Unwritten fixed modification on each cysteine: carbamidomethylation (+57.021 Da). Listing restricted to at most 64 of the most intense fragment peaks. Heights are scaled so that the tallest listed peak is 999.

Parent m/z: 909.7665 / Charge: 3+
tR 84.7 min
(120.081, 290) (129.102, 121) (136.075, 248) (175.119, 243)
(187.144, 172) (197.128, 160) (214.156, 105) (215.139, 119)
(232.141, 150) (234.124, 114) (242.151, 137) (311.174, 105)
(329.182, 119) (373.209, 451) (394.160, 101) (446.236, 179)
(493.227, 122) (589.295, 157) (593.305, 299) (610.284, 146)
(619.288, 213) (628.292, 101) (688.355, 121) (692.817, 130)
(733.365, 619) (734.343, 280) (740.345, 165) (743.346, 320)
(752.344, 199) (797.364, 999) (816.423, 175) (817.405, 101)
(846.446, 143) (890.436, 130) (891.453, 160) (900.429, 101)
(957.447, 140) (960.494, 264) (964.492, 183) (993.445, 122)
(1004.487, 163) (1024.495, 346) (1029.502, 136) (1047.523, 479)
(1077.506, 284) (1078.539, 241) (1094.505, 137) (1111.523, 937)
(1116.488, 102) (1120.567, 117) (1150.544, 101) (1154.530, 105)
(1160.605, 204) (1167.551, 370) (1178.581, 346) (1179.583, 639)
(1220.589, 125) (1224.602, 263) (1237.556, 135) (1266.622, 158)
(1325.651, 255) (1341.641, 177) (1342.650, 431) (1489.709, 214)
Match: QLQPHEYNSGTFTLSNLGM[+15.9949]FGVDR
Confidence: 0.99
Elemental formula: C119H179N33O39S
Theoretical neutral mass: 2726.2759 Da
Mass error: +0.7 ppm
Explained intensity: 57%
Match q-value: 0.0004
Source protein: Dihydrolipoamide acetyltransferase component of pyruvate dehydrogenase complex (KIW84_066128, A0A9D4WGX6)
Residues: 388-411
Order not shown by the fragments: Q1-L2, Q3-E6, Y7-G10, N16-L17, G21-D23
Annotation: 175.119 -> y1, 446.236 -> y4, 593.305 -> y5, 740.345 -> y6, 797.364 -> y7, 1024.495 -> y9, 1111.523 -> y10, 1224.602 -> y11, 1325.651 -> y12, 242.151 -> b2, 733.365 -> b6, 1154.530 -> b10, 628.292 -> b11 2+, 752.344 -> b13 2+, 846.446 -> y8-CH4SO, 960.494 -> y9-CH4SO, 1047.523 -> y10-CH4SO, 1094.505 -> y10-NH3, 1160.605 -> y11-CH4SO, 993.445 -> b8-NH3, 1237.556 -> b11-H2O, 619.288 -> b11-H2O 2+, 692.817 -> b12-H2O 2+, 743.346 -> b13-H2O 2+, 900.429 -> b16-H2O 2+, 957.447 -> b17-NH3 2+, 214.156 -> a2, 187.144 -> int. TL-CO, 197.128 -> int. TL-H2O, 215.139 -> int. TL, 120.081 -> immonium F, 136.075 -> immonium Y

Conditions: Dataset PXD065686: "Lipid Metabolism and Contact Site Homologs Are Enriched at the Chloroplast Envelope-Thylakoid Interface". The sample comes from Lathyrus oleraceus. The sample: material: chloroplast membrane fraction; extract: sucrose gradient membrane fraction, in-gel tryptic digest. Enzyme: trypsin. MS/MS acquired on Orbitrap Eclipse.